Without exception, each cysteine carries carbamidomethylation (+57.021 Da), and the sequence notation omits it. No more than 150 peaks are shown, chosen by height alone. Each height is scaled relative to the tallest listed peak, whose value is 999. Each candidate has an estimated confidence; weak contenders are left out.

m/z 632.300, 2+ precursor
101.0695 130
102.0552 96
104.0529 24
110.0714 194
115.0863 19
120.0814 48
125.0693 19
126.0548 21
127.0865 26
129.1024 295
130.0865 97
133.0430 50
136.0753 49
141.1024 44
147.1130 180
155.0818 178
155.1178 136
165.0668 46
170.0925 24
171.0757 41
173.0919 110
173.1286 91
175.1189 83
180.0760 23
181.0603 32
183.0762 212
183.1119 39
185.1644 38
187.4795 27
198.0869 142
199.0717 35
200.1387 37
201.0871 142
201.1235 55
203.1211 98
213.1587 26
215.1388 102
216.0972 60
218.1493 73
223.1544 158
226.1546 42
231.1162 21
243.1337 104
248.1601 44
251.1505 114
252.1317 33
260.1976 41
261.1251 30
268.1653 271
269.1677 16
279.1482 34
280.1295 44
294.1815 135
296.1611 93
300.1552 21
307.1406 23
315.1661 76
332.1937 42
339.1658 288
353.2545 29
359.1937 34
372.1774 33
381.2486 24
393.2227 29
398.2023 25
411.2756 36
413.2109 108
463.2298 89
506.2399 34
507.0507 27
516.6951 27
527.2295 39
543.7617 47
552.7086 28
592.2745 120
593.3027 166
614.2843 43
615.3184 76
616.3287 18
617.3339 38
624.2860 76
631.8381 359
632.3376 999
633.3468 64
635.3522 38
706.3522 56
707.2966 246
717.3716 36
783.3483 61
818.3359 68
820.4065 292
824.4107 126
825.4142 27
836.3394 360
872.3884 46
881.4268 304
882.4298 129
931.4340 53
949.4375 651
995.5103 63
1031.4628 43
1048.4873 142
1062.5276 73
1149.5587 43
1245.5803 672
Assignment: QSVLEDEMNAK
Probability correct: 99%
Alternative assignments: none close
Modified residues: none
Intensity explained: 29%
Bond coverage: 9 of 10
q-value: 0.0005
From protein: Dynein heavy chain at 16F (Dhc16F, Q9VWZ3)
Position in protein: 2681-2691
Organism: Drosophila melanogaster
Order not fixed by the main ion series: Q1-S2
Ions assigned: 101.0695 = a1+ | 102.0552 = imm(E) | 104.0529 = imm(M) | 129.1024 = y1-H2O+ | 130.0865 = y1-NH3+ | 147.1130 = y1+ | 198.0869 = b2-H2O+ | 199.0717 = b2-NH3+ | 200.1387 = y2-H2O+ | 201.1235 = y2-NH3+ | 216.0972 = b2+ | 218.1493 = y2+ | 315.1661 = b3+ | 332.1937 = y3+ | 463.2298 = y4+ | 592.2745 = y5+ | 707.2966 = y6+ | 783.3483 = b7-H2O+ | 818.3359 = y7-H2O+ | 836.3394 = y7+ | 931.4340 = y8-H2O+ | 949.4375 = y8+ | 1031.4628 = y9-NH3+ | 1048.4873 = y9+

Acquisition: Derived from Drosophila melanogaster. Sample details: strain: w1118; material: sperm from seminal vesicles; time: 7 days old; medium: cornmeal medium. Proteins were digested with trypsin. Instrument = Q Exactive.